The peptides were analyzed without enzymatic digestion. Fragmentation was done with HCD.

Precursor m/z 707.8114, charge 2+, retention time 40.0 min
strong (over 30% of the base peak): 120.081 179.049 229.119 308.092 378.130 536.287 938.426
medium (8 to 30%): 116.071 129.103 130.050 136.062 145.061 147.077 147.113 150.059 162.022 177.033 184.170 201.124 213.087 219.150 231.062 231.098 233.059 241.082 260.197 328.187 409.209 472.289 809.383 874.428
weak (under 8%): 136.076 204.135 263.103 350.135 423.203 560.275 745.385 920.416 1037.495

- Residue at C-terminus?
  M, that is, methionine.

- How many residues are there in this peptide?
  Peptide length = 12 residues.

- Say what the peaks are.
  120.081 immonium F; 231.062 b2; 350.135 a3; 378.130 b3; 423.203 y3; 472.289 y4-CH4SO; 536.287 y4; 745.385 y7-CH4SO; 809.383 y7; 874.428 y8-CH4SO; 920.416 y8-H2O; 938.426 y8; 1037.495 y9

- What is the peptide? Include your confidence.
  DDFVETGDIRTM(ox)
Est. probability: 0.99